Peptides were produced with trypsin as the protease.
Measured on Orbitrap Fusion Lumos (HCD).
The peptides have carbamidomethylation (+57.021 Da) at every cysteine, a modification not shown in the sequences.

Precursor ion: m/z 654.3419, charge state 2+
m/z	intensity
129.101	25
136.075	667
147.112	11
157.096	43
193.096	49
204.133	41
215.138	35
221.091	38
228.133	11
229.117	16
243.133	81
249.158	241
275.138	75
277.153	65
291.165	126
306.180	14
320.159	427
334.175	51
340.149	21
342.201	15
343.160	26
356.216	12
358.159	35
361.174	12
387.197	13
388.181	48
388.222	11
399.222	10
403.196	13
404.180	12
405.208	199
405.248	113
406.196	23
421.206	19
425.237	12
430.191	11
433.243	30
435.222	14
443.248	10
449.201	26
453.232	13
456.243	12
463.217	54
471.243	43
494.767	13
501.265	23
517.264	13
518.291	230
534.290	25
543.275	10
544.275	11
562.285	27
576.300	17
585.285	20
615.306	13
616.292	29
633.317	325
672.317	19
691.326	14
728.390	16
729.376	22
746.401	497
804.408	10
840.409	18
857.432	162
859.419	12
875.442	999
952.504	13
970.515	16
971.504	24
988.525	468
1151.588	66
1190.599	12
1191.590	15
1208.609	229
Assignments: [(147.112, "y(1) +K"), (204.133, "y(2) +G"), (291.165, "y(3) +S"), (405.208, "y(4) +N"), (518.291, "y(5) +L"), (633.317, "y(6) +D"), (746.401, "y(7) +L"), (875.442, "y(8) +E"), (988.525, "y(9) +I"), (494.767, "y(9) 2+"), (1151.588, "y(10) +Y"), (576.300, "y(10) 2+"), (1208.609, "y(11) +G"), (157.096, "b(2) +VG"), (320.159, "b(3) +Y"), (433.243, "b(4) +I"), (562.285, "b(5) +E"), (387.197, "y(4)-H2O"), (388.181, "y(4)-NH3"), (501.265, "y(5)-NH3"), (615.306, "y(6)-H2O"), (616.292, "y(6)-NH3"), (728.390, "y(7)-H2O"), (729.376, "y(7)-NH3"), (857.432, "y(8)-H2O"), (970.515, "y(9)-H2O"), (971.504, "y(9)-NH3"), (1190.599, "y(11)-H2O"), (1191.590, "y(11)-NH3"), (544.275, "b(5)-H2O"), (129.101, "a(2)"), (405.248, "a(4)"), (534.290, "a(5)"), (193.096, "int GY-CO"), (215.138, "int IE-CO"), (221.091, "int GY"), (228.133, "int LN"), (229.117, "int LD"), (243.133, "int IE"), (249.158, "int YI-CO"), (277.153, "int YI"), (334.175, "int GYI"), (340.149, "int ELD-H2O"), (342.201, "int LDL"), (343.160, "int DLN"), (356.216, "int IEL"), (358.159, "int ELD"), (406.196, "int YIE"), (430.191, "int DLNS"), (456.243, "int LDLN"), (463.217, "int GYIE"), (471.243, "int IELD"), (136.075, "Y immonium")]
Proposed sequence: VGYIELDLNSGK
How sure: 0.99
Next best: none
Precursor error: -5.8 ppm | Bonds covered: 11 of 11 | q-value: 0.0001 | Measured neutral mass: 1306.669 Da